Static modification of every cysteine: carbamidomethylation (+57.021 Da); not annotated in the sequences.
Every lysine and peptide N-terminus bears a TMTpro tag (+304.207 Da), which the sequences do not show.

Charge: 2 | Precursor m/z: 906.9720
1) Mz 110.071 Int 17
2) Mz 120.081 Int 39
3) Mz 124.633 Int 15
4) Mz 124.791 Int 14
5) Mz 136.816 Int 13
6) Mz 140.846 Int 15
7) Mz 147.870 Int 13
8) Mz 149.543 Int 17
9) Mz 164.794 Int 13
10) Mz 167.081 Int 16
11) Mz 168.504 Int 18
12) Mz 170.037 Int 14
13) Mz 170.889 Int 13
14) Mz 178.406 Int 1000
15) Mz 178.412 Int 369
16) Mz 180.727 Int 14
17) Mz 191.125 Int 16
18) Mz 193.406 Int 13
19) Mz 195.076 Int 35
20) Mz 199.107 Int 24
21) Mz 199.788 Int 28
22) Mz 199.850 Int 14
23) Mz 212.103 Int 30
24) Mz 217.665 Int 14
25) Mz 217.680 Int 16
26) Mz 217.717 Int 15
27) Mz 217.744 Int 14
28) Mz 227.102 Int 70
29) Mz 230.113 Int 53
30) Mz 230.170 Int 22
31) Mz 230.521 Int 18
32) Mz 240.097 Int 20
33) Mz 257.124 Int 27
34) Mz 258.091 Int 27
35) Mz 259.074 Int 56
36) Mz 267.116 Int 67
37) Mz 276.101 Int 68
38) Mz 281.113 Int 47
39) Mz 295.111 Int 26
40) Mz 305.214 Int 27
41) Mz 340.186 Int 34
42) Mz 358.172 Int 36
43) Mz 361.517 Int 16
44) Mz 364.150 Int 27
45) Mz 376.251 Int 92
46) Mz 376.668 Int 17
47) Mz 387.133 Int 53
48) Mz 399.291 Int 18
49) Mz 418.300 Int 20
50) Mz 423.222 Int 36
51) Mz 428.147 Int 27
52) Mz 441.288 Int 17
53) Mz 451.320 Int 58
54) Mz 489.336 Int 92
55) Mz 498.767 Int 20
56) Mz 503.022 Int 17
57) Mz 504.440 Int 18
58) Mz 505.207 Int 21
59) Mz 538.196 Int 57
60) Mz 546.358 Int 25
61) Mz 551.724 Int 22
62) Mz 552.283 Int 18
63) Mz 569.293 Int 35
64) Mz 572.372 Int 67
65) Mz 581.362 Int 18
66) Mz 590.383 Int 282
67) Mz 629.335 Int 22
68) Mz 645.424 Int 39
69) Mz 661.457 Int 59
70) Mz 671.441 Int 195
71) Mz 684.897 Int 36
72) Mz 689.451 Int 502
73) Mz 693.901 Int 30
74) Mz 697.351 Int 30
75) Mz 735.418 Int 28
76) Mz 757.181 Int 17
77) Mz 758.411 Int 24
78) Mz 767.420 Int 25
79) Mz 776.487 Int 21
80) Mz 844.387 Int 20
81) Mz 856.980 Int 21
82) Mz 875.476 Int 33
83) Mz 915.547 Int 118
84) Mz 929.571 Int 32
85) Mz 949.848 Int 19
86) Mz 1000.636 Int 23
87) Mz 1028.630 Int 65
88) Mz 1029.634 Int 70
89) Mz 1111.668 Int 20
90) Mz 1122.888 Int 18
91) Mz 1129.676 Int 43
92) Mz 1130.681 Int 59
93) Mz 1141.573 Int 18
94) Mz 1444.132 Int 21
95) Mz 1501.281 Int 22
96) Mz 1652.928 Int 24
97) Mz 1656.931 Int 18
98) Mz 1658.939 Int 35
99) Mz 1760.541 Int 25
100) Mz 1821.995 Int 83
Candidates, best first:
#1 ALTVPELTQQM(ox)FD: secure, 99%
PTMs: oxidation on M11
Formula: C74[13C]7H130N16[15N]2O26S
Monoisotopic mass: 1811.9300 Da
Error: -0.3 ppm
Bonds covered: 9 of 12
Measured neutral mass: 1811.929 Da
Termini: one end was not made by the enzyme
Peak assignments:
* 689.451 = b4+
* 590.383 = b3+
* 671.441 = b4-H2O+
* 915.547 = b6+
* 489.336 = b2+
* 376.251 = b1+
* 1029.634 = b7+ M+1
* 572.372 = b3-H2O+
* 1028.630 = b7+
* 661.457 = a4+
* 1130.681 = b8+ M+1
* 538.196 = y4-H2O+
* 281.113 = y2+
* 1129.676 = b8+
* 120.081 = immonium F
* 358.172 = int(TQQ)
* 569.293 = int(PELTQ)
* 340.186 = int(PEL)
* 697.351 = int(PELTQQ)
* 428.147 = y3+
* 364.150 = y3-CH4SO+
* 305.214 = cleaved tag
* 1000.636 = a7+
* 505.207 = int(TQQM(ox))
* 1111.668 = b8-H2O+

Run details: The analysed material came from Homo sapiens. The study asks whether O-acetyl-ADP-ribose, a byproduct of sirtuin deacetylation, and related metabolites bind proteins. HCT116 cell lysates were treated with water or each metabolite, heated over a temperature gradient, and the soluble proteome was quantified in one TMTpro multiplex using a proteome integral solubility (PISA) assay. The runs are basic reversed-phase fractions of that single multiplex. The sample: strain: HCT116; material: cell lysate; extract: soluble fraction after 48-58 °C heat gradient; multiplexed treatments: water control, O-acetyl-ADP-ribose, ADP-ribose, nicotinamide, NAD, AMP (1 mM each). Digestion protease: trypsin. The fragmentation method was HCD, and the measurements were made on Orbitrap Fusion Lumos.